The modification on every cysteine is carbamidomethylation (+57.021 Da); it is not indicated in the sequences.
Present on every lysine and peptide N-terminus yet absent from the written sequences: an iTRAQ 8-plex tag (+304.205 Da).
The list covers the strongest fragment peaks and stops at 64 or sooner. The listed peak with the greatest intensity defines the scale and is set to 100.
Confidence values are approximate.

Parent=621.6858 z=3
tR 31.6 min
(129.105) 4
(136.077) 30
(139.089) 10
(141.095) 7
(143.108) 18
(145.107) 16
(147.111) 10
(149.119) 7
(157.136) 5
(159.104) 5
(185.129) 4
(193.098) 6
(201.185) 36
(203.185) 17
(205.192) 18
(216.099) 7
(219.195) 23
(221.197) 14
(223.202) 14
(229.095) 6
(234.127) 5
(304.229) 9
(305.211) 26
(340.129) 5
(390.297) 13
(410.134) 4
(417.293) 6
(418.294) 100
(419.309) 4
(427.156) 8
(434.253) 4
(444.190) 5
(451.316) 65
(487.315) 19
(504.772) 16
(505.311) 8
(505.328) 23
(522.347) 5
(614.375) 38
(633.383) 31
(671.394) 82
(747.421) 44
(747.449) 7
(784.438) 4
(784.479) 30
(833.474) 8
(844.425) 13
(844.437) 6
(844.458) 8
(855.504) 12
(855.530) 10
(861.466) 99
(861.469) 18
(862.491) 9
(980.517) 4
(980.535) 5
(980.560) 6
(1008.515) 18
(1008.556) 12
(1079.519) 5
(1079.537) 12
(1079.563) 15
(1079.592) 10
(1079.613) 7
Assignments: 136.077 imm(Y), 185.129 int(AL), 305.211 cleaved tag, 390.297 a1, 418.294 b1, 451.316 y1, 487.315 b2-H2O, 505.328 b2, 614.375 y2, 633.383 b3, 671.394 y3, 747.421 b4, 784.479 y4, 833.474 a5, 844.437 b5-NH3, 855.530 y5, 861.469 b5, 980.535 a6, 1008.556 b6, 1079.592 b7
Leading candidate: LSQNNFALGYK
Reliability: 99%
Modified residues: only the fixed ones
Elemental formula: C71[13C]14H135N21[15N]2O23
Theoretical neutral mass: 1862.0512 Da
Backbone bonds with an ion: 10 of 10
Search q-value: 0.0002
Protein: Non-selective voltage-gated ion channel VDAC3 (VDAC3, A0ABI7ZET3)
Residues: 164-174
Neutral mass: 1862.036 Da

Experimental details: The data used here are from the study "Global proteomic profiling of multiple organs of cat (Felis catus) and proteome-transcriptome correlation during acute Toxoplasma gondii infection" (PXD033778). The sample was sourced from Felis catus. The sample: time: 7 days post-infection. The proteins underwent trypsin digestion. MS used: TripleTOF 5600.